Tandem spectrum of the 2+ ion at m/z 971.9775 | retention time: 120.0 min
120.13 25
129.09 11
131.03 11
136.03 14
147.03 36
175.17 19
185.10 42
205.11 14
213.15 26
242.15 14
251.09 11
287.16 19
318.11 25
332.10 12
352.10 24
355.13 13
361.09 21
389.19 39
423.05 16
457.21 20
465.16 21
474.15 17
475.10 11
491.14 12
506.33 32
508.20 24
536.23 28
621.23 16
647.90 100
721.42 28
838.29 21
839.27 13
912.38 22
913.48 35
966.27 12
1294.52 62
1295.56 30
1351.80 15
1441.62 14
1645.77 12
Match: LAIGFFPGSSQGC(cam)DAFLR, 99%
Elemental formula: C88H131N23O25S
Monoisotopic mass: 1941.9407 Da
Error: -0.1 ppm
Matched intensity: 49%
Cleavages seen: 10 of 17
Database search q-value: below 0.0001
Taxon: Mus musculus
Observed mass: 1941.940 Da
Residues whose order the peaks leave open: L1-A2, P7-S10, G12-C13, A15-L17
Assigned peaks:
- 175.17: y1 +R
- 506.33: y4 +AFL
- 621.23: y5 +D
- 838.29: y7 +GC(cam)
- 966.27: y8 +Q
- 1294.52: y12
- 647.90: y12^2+
- 1441.62: y13 +F
- 721.42: y13^2+
- 1645.77: y15 +GF
- 185.10: b2 +LA
- 355.13: b4 +IG
- 474.15: a5
- 120.13: immonium F
- 839.27: y7 13C
- 1295.56: y12 13C

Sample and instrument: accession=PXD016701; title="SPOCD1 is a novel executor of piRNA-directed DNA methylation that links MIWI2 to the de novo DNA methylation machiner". This sample is of Mus musculus origin. Conditions of this sample: material: foetal testis; time: embryonic day 16.5; genotype: Spocd1 HA-tagged (Spocd1HA/+); treatment: benzonase; extract: anti-HA immunoprecipitation. The peptides result from digestion with trypsin. Instrument used: Orbitrap Fusion Lumos. Fragmentation used: HCD. The fragment scans are low resolution (about ±0.5 m/z).